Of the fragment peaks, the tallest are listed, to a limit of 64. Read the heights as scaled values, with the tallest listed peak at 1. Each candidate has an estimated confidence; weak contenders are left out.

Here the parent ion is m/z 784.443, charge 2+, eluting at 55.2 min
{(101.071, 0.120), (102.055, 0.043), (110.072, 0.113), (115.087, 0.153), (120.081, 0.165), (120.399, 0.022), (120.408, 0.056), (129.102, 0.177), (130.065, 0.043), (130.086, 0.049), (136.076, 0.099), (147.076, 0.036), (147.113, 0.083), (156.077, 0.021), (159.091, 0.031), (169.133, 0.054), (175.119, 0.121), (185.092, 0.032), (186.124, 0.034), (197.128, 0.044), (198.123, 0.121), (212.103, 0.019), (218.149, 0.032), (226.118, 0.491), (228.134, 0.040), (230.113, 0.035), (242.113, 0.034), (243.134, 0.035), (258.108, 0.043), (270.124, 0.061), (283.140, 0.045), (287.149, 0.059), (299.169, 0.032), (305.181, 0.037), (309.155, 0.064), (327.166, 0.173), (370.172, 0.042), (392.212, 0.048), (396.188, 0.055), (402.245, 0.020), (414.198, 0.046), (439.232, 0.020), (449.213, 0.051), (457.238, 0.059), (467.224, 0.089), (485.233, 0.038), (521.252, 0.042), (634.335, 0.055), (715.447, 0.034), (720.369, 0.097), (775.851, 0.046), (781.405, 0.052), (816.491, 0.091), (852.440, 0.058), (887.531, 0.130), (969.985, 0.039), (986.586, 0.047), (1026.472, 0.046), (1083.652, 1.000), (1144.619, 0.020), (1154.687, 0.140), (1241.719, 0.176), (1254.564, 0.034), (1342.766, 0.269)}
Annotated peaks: 175.119 y1 +R | 402.245 y3 +NI | 715.447 y6 +TVI | 816.491 y7 +T | 887.531 y8 +A | 1083.652 y10 +PV | 1154.687 y11 +A | 1241.719 y12 +S | 1342.766 y13 +T | 226.118 b2 +PQ | 327.166 b3 +T | 414.198 b4 +S | 485.233 b5 +A | 309.155 b3-H2O | 396.188 b4-H2O | 467.224 b5-H2O | 198.123 a2 | 299.169 a3 | 457.238 a5 | 169.133 internal PV-CO | 197.128 internal PV | 212.103 internal QT-H2O | 228.134 internal IN | 230.113 internal QT | 101.071 immonium Q
First choice: PQTSAPVATTVINIR (99%)
Modified residues: none
Monoisotopic mass: 1566.8730 Da
Explained intensity: 61%
Bond coverage: 9 of 14
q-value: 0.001
From protein: Interferon induced transmembrane protein 3 (IFITM3, A0A0B8RSR9)
Location: 34-48
Measured neutral mass: 1566.871 Da
Peptide ends: one end was not made by the enzyme

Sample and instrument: Sampled organism(s): Sus scrofa domesticus. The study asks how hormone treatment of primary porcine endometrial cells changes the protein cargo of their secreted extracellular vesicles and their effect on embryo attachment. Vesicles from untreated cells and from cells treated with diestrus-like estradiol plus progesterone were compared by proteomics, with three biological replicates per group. Conditions of this sample: strain: primary endometrial cells; material: extracellular vesicles from cell culture medium; medium: DMEM without fetal bovine serum. Digestion of the proteins employed trypsin. The peptides were measured on Q Exactive.